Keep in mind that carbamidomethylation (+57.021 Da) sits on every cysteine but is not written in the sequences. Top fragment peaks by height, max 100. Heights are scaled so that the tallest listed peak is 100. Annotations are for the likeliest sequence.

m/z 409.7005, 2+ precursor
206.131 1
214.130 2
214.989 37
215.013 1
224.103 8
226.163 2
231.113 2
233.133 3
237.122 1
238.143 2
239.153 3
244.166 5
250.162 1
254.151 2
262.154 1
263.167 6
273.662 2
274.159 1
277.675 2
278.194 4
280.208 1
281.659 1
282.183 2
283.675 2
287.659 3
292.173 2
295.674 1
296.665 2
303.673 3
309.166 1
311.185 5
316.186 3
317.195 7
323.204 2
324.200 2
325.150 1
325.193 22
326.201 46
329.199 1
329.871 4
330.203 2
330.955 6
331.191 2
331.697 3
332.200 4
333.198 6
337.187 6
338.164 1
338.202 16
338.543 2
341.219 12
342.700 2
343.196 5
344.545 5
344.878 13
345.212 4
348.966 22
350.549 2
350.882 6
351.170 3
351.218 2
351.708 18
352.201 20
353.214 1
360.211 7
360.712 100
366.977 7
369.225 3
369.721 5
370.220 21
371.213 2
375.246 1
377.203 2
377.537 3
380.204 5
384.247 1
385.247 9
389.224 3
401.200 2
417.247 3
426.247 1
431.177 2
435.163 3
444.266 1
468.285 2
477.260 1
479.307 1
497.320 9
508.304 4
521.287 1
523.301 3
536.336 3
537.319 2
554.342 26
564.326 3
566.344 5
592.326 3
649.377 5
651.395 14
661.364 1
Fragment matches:
mz,ion
244.166,y_2 +PK
341.219,y_3 +P
497.320,y_4 +R
554.342,y_5 +G
277.675,y_5 2+
651.395,y_6 +P
326.201,y_6 2+
479.307,y_4-H2O
537.319,y_5-NH3
224.103,b_3-H3PO4
380.204,b_4-H3PO4
477.260,b_5-H3PO4
287.659,b_6-H3PO4 2+
360.712,parent-H3PO4 2+
311.185,internal PGR
Leading candidate: S[Phospho]PGRPPK
Reliability: 0.99
Mods: phosphorylation on S1
Formula: C32H56N11O12P
Theoretical neutral mass: 817.3848 Da
Intensity explained: 38%
Bond coverage: 5 of 6
Protein: Delta(14)-sterol reductase LBR (LBR, Q14739)
Protein positions: 86-92
Protein's organism: Homo sapiens
Measured neutral mass: 817.386 Da

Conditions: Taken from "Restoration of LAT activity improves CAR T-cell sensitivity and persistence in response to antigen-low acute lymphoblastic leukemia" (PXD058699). Species: Homo sapiens. Conditions of this sample: strain: Jurkat (CD22BBz CAR clone) co-incubated with NALM6; material: cells; time: 15 min co-incubation; extract: phosphopeptides (TiO2 and Fe-NTA enrichment); fraction: high pH fraction 11. The proteins underwent trypsin digestion. Fragmentation by HCD; spectra measured on Q Exactive HF-X.